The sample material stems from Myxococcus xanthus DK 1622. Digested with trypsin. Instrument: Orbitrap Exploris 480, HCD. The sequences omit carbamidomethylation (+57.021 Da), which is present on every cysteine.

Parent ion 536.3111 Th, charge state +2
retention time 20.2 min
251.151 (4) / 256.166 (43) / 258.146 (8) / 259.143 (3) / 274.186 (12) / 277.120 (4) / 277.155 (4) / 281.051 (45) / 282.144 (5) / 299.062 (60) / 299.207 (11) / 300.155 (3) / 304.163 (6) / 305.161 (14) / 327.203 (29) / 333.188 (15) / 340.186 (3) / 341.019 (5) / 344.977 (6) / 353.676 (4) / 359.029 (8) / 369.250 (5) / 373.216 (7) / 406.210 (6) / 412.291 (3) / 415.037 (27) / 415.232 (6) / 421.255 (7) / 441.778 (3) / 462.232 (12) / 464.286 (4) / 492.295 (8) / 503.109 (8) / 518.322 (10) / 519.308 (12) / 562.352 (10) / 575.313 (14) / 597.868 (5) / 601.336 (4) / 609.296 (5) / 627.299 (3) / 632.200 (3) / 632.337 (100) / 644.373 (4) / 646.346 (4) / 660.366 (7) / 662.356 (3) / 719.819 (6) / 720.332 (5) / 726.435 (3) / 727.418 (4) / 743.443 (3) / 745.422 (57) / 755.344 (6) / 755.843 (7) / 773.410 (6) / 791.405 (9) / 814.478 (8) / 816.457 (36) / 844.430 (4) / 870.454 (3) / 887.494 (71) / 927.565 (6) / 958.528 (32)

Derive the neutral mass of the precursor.
The m/z less the proton mass (1.00728), all multiplied by 2, is 1070.608 Da.

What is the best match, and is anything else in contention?
IAAALGIEGTR (0.99)

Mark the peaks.
b3 = 256.166; y2-NH3 = 259.143; internal GIE-H2O = 282.144; a4 = 299.207; internal GIE = 300.155; b4 = 327.203; y3 = 333.188; y7++ = 373.216; y4 = 462.232; y5 = 575.313; y6 = 632.337; y7 = 745.422; y8 = 816.457; y9 = 887.494; y10 = 958.528

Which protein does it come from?
Glycosyl transferase family 51 domain-containing protein (MXAN_0754, Q1DEA3), residues 132 to 142.

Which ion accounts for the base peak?
m/z 632.337 is identified as y6, representing the last 6 residues (GIEGTR), charge 1+.